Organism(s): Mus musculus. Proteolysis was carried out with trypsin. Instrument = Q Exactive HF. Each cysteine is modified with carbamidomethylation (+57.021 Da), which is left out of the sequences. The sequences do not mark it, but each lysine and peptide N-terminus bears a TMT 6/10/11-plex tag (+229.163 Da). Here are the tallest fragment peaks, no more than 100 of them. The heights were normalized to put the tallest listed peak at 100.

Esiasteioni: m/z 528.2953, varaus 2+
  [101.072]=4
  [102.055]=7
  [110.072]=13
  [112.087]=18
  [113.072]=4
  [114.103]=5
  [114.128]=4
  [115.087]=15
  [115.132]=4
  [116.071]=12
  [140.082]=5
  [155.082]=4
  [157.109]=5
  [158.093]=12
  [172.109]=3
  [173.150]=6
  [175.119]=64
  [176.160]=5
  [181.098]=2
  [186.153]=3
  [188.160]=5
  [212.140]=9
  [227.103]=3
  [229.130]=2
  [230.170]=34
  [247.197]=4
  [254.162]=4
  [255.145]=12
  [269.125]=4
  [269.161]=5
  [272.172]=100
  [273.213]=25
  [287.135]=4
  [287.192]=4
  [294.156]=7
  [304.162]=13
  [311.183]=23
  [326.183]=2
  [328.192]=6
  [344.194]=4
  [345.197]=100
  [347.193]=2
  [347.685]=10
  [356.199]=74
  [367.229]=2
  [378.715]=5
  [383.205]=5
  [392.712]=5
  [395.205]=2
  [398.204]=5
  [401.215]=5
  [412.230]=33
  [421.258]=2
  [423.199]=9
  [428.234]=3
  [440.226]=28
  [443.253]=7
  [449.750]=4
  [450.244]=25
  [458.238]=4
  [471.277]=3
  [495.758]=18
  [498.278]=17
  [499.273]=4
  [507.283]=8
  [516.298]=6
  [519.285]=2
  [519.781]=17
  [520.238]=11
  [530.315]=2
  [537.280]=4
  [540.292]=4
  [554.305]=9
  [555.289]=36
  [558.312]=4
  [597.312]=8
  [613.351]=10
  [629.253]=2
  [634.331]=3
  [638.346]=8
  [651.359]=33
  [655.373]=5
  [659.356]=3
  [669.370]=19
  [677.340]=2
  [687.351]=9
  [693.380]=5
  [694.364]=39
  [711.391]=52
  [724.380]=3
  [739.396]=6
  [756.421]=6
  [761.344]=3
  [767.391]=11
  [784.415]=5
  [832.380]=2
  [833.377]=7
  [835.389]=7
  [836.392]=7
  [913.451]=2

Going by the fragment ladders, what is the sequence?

The precursor ion at m/z 528.2953 carries charge 2+, so its neutral mass is 1054.576 Da.

Stepping through the y ions from the C-terminus, beginning from water plus a proton (19.018):
y1 175.119: +156.101 = R
y2 272.172: +97.053 = P
y3 401.215: +129.043 = E
y ion 711.391: +310.176 = residues left unassigned
How far from the last y ion to MH+? 344.19 = D with the terminal +229.16

b series, reading in from the N-terminus, initial value a proton (1.007):
b1 345.197: +344.190 = D with the terminal +229.16
b3 499.273: +154.076 = a gap that fits G + P (order open)
b4 655.373: +156.100 = R
b5 784.415: +129.042 = E
Last b -> MH+ - H2O (whole peptide): 253.16 = a gap that fits P + R (order open)

The steps fix D(154.076 Da)REPR, where a mass stands for residues that they leave open.

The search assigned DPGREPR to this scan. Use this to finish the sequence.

154.076 = PG (calculated 154.074)
Its calculated mass is 1054.572 Da, and the precursor gives 1054.576.

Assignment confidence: good, 85%
Fragment assignments: b1 (345.20), y2 (272.17), y6++ (356.20), y1 (175.12), y6 (711.39), y6-NH3 (694.36), cleaved tag (230.17), int. PGRE (440.23), int. PGR (311.18), imm R-NH3 (112.09), prec-NH3++ (519.78), y1-NH3 (158.09), y2-NH3 (255.15), b5-NH3 (767.39), y6-NH3++ (347.69), b4-NH3 (638.35), y5-NH3 (597.31), imm E (102.06), b4++ (328.19), a5 (756.42), y3 (401.22), y6-H2O (693.38), y3-H2O (383.21), b4 (655.37), y1-H2O (157.11), b5 (784.42), b5++ (392.71), y2-H2O (254.16), int. PG (155.08), int. PGREP (537.28), b3 (499.27), y4-NH3 (540.29), int. EP (227.10), a3 (471.28), y6-H2O++ (347.19), prec-H2O++ (519.29)